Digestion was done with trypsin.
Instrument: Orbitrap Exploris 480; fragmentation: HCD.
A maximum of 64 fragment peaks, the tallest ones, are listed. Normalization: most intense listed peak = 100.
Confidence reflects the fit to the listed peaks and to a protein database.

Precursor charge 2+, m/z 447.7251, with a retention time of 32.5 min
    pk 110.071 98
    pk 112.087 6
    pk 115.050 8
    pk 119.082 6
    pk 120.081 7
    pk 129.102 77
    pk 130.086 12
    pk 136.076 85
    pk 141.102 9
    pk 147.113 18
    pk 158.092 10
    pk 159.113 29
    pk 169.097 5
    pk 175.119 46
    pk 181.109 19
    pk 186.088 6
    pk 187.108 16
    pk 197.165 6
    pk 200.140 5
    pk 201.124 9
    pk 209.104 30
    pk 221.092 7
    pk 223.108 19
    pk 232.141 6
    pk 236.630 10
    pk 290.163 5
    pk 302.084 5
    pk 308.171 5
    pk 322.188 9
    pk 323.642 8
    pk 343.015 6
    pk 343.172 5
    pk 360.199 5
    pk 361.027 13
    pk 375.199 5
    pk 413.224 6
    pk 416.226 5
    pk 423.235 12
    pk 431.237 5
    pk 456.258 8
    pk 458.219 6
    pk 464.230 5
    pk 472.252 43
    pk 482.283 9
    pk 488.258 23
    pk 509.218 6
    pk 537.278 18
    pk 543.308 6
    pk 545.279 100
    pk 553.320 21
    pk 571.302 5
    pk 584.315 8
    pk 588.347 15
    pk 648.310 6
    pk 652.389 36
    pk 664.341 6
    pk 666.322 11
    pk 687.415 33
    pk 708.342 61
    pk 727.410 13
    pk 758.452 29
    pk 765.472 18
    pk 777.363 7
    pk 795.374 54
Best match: VSYGGAQGR, confident, 99%
Precursor mass error: +0.1 ppm
Backbone bonds with an ion: 8 of 8
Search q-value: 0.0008
Neutral mass: 893.436 Da
Marked peaks: imm(R-NH3) (112.087) | imm(Y) (136.076) | y1-NH3 (158.092) | a2 (159.113) | b2-H2O (169.097) | y1 (175.119) | int(GGA) (186.088) | b2 (187.108) | y2 (232.141) | y3-NH3 (343.172) | y3 (360.199) | y4-H2O (413.224) | y4 (431.237) | y5 (488.258) | y6 (545.279) | y7 (708.342) | y8-H2O (777.363) | y8 (795.374)